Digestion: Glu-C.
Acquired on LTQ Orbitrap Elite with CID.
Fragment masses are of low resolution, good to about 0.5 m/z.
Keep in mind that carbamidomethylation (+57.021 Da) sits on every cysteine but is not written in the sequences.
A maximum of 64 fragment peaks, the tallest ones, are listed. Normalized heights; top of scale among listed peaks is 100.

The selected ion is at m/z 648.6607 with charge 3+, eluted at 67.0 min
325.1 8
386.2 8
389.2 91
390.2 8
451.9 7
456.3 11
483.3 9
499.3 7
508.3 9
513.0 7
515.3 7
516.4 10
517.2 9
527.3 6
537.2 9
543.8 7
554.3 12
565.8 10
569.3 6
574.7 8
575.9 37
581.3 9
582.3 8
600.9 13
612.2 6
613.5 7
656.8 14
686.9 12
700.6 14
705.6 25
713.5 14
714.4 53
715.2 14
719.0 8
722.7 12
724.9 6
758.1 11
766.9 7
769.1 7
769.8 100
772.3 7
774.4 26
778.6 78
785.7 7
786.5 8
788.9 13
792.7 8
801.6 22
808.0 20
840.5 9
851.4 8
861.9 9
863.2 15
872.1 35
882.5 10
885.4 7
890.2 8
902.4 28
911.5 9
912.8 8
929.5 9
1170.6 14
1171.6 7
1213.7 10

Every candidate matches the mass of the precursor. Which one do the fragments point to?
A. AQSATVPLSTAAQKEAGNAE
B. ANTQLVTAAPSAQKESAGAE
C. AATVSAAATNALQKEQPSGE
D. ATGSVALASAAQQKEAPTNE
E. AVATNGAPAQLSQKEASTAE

C, that is, AATVSAAATNALQKEQPSGE.

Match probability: 0.99
Peak assignments:
325.1	b(4)-18
389.2	y(4)
390.2	y(4) 13C
451.9	y(8)^2
456.3	b(11)-18^2
483.3	b(6)-18
499.3	y(5)-18
508.3	y(9)^2
543.8	y(10)^2
554.3	b(7)-18
600.9	y(11)^2
686.9	y(13)^2
705.6	b(15)-18^2
713.5	y(14)-18^2
714.4	b(15)^2
722.7	y(14)^2
758.1	y(15)^2
769.8	b(16)-18^2 or b(16)-17^2
774.4	y(7)
778.6	b(16)^2
801.6	y(16)^2
885.4	y(8)-17
902.4	y(8)
911.5	b(11)-18
929.5	b(11)
1170.6	b(13)
1171.6	b(13) 13C